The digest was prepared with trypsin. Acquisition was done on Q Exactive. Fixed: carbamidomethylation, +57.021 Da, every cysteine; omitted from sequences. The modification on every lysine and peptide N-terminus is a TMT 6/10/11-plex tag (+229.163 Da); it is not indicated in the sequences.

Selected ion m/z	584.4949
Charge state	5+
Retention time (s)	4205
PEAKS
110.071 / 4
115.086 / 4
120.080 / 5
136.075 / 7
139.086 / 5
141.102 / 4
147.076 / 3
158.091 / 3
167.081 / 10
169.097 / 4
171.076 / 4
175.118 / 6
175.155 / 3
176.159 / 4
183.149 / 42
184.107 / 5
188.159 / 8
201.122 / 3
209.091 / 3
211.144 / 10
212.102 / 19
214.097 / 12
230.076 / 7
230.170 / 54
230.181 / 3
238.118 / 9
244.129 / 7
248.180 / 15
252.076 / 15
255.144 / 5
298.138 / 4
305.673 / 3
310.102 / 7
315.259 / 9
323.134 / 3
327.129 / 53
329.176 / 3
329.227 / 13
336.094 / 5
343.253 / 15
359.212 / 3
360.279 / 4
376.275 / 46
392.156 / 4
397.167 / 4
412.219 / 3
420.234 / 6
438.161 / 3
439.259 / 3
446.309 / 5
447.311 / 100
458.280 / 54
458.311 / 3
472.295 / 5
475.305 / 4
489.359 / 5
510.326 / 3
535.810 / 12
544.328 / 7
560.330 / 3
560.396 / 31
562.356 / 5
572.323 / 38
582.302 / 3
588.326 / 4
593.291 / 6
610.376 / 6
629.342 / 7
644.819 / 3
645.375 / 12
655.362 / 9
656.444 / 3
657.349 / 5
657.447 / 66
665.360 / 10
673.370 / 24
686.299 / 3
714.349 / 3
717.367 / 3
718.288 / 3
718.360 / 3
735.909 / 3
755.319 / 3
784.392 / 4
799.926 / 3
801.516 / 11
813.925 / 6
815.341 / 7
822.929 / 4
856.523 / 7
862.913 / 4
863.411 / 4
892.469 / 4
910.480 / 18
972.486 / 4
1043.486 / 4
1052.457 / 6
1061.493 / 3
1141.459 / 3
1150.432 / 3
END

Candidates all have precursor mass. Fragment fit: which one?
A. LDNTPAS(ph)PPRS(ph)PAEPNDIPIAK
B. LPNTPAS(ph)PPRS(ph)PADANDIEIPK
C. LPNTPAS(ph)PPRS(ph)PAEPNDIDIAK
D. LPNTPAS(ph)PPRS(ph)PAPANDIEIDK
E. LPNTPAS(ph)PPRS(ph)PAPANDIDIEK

A; LDNTPAS(ph)PPRS(ph)PAEPNDIPIAK.

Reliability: confident
What each peak is:
447.311: y_2+
657.447: y_4+
458.280: b_2+
230.170: intact tag
327.129: internal-PND
376.275: y_1+
183.149: internal-IP-CO
572.323: b_3+
560.396: y_3+
673.370: b_4+
212.102: internal-PN
910.480: b_7-H3PO4+
343.253: b_1+
329.227: y_4++
645.375: a_4+
211.144: internal-IP
315.259: a_1+
655.362: b_4-H2O+
544.328: a_3+
230.076: internal-DN
336.094: internal-PAS(ph)
184.107: internal-PN-CO
169.097: internal-PA
141.102: internal-PA-CO
863.411: b_14-H3PO4++ iso1
298.138: internal-PAE
862.913: b_14-H3PO4++
714.349: b_11-H3PO4++
686.299: internal-PAS(ph)PPR
718.288: internal-PRS(ph)PAE